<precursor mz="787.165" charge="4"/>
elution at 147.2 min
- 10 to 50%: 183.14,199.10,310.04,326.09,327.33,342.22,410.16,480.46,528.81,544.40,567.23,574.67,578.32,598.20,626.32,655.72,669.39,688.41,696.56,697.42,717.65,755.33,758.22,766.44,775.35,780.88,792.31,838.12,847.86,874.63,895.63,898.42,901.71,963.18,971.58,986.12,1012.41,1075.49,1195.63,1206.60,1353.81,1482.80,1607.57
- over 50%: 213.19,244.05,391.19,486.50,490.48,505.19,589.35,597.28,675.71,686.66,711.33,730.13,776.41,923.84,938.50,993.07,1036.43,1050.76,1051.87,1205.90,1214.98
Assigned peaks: 597.28 = b6+ | 938.50 = y8+ | 244.05 = y2+ | 589.35 = y5+ | 391.19 = y3+ | 490.48 = y4+ | 1205.90 = y11+ | 213.19 = b2+ | 696.56 = b7+ | 326.09 = b3+ | 598.20 = b6+ iso1 | 688.41 = y6+
Candidate: [+42.0106]-GLIDGVVEADLVEALQEFGPISYVVVM[+15.9949]PK
Est. probability: 40%

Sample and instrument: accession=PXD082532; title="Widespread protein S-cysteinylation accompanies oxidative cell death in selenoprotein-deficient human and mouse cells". Species in the dataset: Homo sapiens and Mus musculus. Experimental condition: extract: in-gel tryptic digest. Proteolytic enzyme: trypsin. Acquisition: HCD on Orbitrap Fusion Lumos. Low-resolution MS/MS; allow 0.5 m/z on fragment masses.